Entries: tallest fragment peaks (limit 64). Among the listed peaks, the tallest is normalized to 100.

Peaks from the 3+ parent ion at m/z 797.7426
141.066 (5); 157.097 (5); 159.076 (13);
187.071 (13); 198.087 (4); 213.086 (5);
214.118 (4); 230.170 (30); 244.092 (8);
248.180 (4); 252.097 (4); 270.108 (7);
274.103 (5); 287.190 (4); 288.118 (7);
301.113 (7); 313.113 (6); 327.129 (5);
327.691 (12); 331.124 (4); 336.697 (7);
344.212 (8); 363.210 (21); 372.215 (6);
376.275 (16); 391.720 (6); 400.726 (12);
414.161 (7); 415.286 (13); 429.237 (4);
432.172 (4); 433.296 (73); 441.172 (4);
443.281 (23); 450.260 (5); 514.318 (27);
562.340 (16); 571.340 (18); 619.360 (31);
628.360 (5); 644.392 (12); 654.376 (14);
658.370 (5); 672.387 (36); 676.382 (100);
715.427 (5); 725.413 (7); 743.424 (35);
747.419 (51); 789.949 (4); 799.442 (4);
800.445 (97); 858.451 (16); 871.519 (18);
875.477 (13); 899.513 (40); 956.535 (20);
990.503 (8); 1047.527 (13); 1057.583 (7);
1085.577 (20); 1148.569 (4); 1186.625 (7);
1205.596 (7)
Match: (+229.16)-GGVAGTAGVGETGTGDQAGGEGK(+229.16)
Match confidence: confident
Chemical formula: C92[13C]8H165N27[15N]2O38 | Precursor error: -0.8 ppm | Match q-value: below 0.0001 | Protein: Myozenin 1 (MYOZ1, F6YGN8) | Protein's organism: Equus caballus
Assignments:
  141.066 int. GT-18
  157.097 int. GV
  159.076 int. GT
  187.071 int. GE
  214.118 int. GVG
  230.170 whole tag
  244.092 int. DQ
  270.108 int. GET-18
  274.103 int. TGD
  287.190 b1
  288.118 int. GET
  301.113 int. GDQ
  331.124 int. GTGD
  344.212 b2
  376.275 y1
  415.286 a3
  429.237 y7-18^2
  433.296 y2
  443.281 b3
  514.318 b4
  562.340 y3
  571.340 b5
  619.360 y4
  644.392 a6
  654.376 b6-18
  658.370 y5-18
  672.387 b6
  676.382 y5
  715.427 a7
  725.413 b7-18
  743.424 b7
  747.419 y6
  800.445 b8
  858.451 y7-17
  871.519 a9
  875.477 y7
  899.513 b9
  956.535 b10
  990.503 y8
  1047.527 y9
  1057.583 a11
  1085.577 b11
  1148.569 y10
  1186.625 b12
  1205.596 y11

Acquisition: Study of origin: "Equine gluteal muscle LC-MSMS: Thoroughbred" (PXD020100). The sample was sourced from Equus caballus. The sample: strain: Thoroughbred; material: gluteus medius muscle; mixed groups: 5 RER-susceptible and 5 control horses in one TMT11 multiplex. The proteins were cleaved with trypsin. Recorded on Q Exactive HF.